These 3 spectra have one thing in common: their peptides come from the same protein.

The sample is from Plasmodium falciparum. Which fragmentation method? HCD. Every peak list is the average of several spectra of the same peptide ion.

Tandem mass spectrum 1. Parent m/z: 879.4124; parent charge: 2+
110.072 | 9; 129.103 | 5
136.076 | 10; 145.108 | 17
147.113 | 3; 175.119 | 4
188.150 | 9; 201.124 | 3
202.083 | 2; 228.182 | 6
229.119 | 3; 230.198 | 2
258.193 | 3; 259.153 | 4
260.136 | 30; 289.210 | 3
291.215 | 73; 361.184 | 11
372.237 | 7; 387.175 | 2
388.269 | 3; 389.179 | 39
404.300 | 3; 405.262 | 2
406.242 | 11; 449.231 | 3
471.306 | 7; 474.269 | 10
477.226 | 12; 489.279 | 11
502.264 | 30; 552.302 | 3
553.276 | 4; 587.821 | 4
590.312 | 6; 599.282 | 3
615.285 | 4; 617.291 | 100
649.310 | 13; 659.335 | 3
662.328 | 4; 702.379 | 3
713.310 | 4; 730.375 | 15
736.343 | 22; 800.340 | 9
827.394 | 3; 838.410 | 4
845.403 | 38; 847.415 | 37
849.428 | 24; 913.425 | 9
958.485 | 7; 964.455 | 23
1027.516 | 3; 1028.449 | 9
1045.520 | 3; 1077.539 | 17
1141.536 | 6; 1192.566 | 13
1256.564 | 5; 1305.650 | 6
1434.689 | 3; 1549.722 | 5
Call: [+144.1021]-DELDIDLSC[+57.0215]M[+15.9949]DK[+144.1021]
Confidence: 99%
Close rivals: none
Ions assigned: 291.22 [y1], 406.24 [y2], 553.28 [y3], 713.31 [y4], 800.34 [y5], 913.43 [y6], 1028.45 [y7], 1141.54 [y8], 1256.56 [y9], 260.14 [b1], 389.18 [b2], 502.26 [b3], 617.29 [b4], 730.38 [b5], 845.40 [b6], 958.49 [b7], 1045.52 [b8], 489.28 [y3-CH4SO], 649.31 [y4-CH4SO], 736.34 [y5-CH4SO], 849.43 [y6-CH4SO], 964.46 [y7-CH4SO], 1077.54 [y8-CH4SO], 1192.57 [y9-CH4SO], 1305.65 [y10-CH4SO], 1434.69 [y11-CH4SO], 599.28 [b4-H2O], 827.39 [b6-H2O], 1027.52 [b8-H2O], 361.18 [a2], 474.27 [a3], 702.38 [a5], 847.42 [precursor-CH4SO++], 201.12 [internal LS], 229.12 [internal LD], 145.11 [whole tag]

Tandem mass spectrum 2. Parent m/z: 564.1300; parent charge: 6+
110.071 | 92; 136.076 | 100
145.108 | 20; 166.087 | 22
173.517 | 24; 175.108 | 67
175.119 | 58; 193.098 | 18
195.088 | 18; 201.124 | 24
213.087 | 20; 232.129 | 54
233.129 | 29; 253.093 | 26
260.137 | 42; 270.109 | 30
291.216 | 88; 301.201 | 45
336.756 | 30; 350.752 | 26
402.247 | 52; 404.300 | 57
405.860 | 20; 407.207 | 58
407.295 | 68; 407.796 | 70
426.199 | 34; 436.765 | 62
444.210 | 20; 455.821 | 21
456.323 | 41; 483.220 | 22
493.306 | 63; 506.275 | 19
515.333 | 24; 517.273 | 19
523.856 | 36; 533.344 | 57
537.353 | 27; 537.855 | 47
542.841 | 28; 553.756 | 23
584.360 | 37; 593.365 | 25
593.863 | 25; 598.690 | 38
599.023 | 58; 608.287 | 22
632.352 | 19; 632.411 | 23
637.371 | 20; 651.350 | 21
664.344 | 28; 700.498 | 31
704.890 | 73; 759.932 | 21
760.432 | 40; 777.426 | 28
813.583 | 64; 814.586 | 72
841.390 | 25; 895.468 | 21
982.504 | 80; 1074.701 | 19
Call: [+144.1021]-DFVGYDHAGHEVDLK[+144.1021]PFK[+144.1021]DIFDNIR
Confidence: 99%
Close rivals: none
Ions assigned: 175.12 [y1], 402.25 [y3], 517.27 [y4], 664.34 [y5], 777.43 [y6], 704.89 [y10++], 598.69 [y12+++], 260.14 [b1], 407.21 [b2], 506.28 [b3], 841.39 [b6], 553.76 [b9++], 632.35 [internal PFK[+144.1021]D], 110.07 [immonium H], 136.08 [immonium Y], 145.11 [whole tag], 599.02 [y12+++ isotope]

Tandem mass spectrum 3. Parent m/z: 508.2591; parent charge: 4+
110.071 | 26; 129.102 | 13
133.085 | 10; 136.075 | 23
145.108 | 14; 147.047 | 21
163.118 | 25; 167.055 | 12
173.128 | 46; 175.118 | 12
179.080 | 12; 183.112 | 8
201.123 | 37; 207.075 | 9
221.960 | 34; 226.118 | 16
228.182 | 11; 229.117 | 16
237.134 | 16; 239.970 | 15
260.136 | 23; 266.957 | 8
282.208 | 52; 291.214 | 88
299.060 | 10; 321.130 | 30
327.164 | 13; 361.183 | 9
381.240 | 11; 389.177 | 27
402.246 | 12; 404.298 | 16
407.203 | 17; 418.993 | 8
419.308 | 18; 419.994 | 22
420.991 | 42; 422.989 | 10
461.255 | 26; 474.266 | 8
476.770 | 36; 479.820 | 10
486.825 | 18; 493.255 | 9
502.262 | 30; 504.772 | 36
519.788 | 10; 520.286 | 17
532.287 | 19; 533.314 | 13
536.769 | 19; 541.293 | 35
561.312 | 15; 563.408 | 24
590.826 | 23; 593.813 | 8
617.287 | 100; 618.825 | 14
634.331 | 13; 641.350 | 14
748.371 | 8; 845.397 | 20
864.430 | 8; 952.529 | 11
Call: [+144.1021]-DELDIDLSC[+57.0215]M[+15.9949]DK[+144.1021]K[+144.1021]
Confidence: 99%
Close rivals: none
Ions assigned: 291.21 [y1], 563.41 [y2], 282.21 [y2++], 493.26 [y5++], 536.77 [y6++], 260.14 [b1], 389.18 [b2], 502.26 [b3], 617.29 [b4], 845.40 [b6], 461.26 [y5-CH4SO++], 504.77 [y6-CH4SO++], 361.18 [a2], 474.27 [a3], 145.11 [whole tag]

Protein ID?
Adenosine deaminase (ADA, Q8IJA9).

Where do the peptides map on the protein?
DELDIDLSCMDK (19-30), DELDIDLSCMDKK (19-31), DFVGYDHAGHEVDLKPFKDIFDNIR (197-221).

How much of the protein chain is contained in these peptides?
38 of 367 residues; coverage 10%.